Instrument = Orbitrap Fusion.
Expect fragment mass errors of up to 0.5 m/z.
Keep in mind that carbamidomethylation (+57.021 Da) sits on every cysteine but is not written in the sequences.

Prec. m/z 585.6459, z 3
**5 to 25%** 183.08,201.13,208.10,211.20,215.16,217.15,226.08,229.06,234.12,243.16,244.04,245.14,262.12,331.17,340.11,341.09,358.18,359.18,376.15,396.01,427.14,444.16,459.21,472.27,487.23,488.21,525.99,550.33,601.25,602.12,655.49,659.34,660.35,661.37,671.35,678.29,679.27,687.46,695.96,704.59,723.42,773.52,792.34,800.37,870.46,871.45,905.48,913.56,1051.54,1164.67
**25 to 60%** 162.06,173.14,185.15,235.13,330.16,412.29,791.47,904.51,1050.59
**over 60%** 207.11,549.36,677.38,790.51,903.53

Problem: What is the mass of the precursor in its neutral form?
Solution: In daltons, 1753.916, from (m/z − 1.00728) × 3.

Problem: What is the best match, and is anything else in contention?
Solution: {"FSLENNFLLQHNIR(+10)": "99%"}

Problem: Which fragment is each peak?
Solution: 185.15 y1, 412.29 y3, 549.36 y4, 677.38 y5, 790.51 y6, 903.53 y7, 1050.59 y8, 525.99 y8^2, 1164.67 y9, 704.59 y11^2, 235.13 b2, 659.34 y5-H2O, 660.35 y5-NH3, 217.15 b2-H2O, 330.16 b3-H2O, 459.21 b4-H2O, 207.11 a2, 427.14 y10^3 or b7^2, 550.33 y4 isotope, 661.37 y5-NH3 isotope, 678.29 y5 isotope, 791.47 y6 isotope, 904.51 y7 isotope, 1051.54 y8 isotope

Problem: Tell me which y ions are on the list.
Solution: y1, y3, y4, y5, y6, y7, y8, y9 and y11.

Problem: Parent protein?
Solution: Signal transducer and activator of transcription 1-alpha/beta (STAT1, P42224), residues 71 to 84.